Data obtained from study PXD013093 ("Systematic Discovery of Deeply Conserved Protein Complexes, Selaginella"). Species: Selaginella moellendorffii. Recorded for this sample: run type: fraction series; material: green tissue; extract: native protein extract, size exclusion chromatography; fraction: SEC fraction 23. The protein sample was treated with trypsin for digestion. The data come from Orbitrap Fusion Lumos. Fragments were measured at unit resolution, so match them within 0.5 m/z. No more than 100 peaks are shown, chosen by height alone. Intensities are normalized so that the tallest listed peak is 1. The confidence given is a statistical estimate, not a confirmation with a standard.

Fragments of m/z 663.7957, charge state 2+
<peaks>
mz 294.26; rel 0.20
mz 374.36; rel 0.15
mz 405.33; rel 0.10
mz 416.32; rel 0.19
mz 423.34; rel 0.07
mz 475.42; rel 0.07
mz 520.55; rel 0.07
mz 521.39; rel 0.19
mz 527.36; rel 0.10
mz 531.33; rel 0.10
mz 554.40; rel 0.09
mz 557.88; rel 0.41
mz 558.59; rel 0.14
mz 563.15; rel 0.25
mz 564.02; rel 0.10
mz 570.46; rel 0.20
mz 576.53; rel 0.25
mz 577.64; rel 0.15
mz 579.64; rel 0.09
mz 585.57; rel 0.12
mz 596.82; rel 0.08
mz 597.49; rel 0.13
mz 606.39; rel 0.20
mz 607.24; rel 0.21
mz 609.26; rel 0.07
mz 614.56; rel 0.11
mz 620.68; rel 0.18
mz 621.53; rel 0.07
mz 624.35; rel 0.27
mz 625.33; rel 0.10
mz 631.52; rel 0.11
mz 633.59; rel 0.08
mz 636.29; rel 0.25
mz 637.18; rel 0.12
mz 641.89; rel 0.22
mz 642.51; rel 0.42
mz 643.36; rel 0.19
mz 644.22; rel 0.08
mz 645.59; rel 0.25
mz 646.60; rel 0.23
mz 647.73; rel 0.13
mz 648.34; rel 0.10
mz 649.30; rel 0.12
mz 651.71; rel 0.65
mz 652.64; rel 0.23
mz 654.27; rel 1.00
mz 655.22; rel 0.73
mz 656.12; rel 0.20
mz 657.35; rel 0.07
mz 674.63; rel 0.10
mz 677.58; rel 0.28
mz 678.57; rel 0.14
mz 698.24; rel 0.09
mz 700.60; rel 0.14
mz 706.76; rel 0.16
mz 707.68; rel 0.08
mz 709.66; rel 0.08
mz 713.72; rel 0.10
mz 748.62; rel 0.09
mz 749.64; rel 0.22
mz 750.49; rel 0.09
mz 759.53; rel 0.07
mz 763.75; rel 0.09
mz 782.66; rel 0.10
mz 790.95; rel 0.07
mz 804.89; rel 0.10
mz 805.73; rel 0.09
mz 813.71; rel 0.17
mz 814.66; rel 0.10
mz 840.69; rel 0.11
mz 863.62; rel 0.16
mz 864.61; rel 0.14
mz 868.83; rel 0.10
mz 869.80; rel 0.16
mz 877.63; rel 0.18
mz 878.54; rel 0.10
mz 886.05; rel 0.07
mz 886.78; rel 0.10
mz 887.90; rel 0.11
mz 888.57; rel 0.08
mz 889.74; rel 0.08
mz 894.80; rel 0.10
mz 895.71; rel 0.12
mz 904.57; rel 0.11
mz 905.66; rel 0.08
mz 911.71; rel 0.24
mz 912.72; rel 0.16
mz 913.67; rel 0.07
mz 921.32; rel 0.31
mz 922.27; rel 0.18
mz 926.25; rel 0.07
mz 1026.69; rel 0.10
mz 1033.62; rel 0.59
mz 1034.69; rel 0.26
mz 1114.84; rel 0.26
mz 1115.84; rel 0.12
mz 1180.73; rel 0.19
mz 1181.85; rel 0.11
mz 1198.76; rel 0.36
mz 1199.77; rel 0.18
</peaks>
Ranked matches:
  KGDDEDPFEFK [99%]
PTMs: none
Formula: C59H83N13O22
Theoretical neutral mass: 1325.5776 Da
Precursor error: -0.5 ppm
Cleavages seen: 8 of 10
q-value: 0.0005
Fragment annotation:
294.26  y2
416.32  b4
423.34  y3
527.36  b5-H2O
570.46  y4
642.51  b6-H2O
643.36  b6-H2O M+1
782.66  y6
904.57  b8
905.66  b8 M+1
911.71  y7
912.72  y7 M+1
1026.69  y8
1033.62  b9
1034.69  b9 M+1
1180.73  b10
1181.85  b10 M+1
1198.76  y10
1199.77  y10 M+1